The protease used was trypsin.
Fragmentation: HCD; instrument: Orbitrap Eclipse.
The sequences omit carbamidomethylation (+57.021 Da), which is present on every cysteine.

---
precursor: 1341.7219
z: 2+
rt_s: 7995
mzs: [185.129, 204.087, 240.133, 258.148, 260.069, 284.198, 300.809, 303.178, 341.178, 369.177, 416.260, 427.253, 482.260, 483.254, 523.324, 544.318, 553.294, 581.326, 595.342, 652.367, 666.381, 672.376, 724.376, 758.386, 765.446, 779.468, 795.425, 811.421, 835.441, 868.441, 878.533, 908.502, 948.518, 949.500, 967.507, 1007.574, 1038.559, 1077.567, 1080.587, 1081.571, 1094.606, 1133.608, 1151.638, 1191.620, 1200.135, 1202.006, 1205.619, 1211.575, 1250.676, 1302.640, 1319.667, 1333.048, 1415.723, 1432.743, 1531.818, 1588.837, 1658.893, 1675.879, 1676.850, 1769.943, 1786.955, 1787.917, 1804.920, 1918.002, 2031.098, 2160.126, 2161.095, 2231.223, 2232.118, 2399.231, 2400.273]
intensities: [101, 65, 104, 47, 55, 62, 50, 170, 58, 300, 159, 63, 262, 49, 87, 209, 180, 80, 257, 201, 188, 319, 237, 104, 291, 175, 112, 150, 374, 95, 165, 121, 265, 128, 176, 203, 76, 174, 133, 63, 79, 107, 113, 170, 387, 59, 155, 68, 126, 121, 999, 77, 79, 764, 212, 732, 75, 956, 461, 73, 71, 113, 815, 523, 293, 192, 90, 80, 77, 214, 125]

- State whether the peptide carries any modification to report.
  No, none to report.

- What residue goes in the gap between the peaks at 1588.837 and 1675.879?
  The interval measures 87.042 and matches serine (S), residue mass 87.032.

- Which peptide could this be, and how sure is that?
    ALVPAAELLESGVINQELYQQLQR - 99%

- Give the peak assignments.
  1319.67 y10 | 1675.88 y14 | 1804.92 y15 | 1432.74 y11 | 1588.84 y13 | 1918.00 y16 | 1200.14 y21++ | 835.44 y6 | 672.38 y5 | 369.18 internal PAAE | 2031.10 y17 | 765.45 b8 | 948.52 y7 | 482.26 internal PAAEL | 595.34 internal PAAELL | 2399.23 y21 | 1531.82 y12 | 544.32 y4 | 1007.57 b10 | 652.37 b7 | 2160.13 y18 | 1077.57 y8 | 1191.62 y21-NH3++ | 303.18 y2 | 878.53 b9 | 416.26 y3 | 1205.62 y9 | 1080.59 y18++ | 1250.68 b13 | 1302.64 y10-NH3 | 1151.64 b12 | 1787.92 y15-NH3 | 1133.61 b12-H2O | 240.13 internal PAA | 185.13 b2 | 523.32 b6 | 1094.61 b11 | 1415.72 y11-NH3 | 427.25 internal AELL | 284.20 b3

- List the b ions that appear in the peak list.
  b2, b3, b6, b7, b8, b9, b10, b11, b12 and b13.

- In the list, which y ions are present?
  y2, y3, y4, y5, y6, y7, y8, y9, y10, y11, y12, y13, y14, y15, y16, y17, y18 and y21.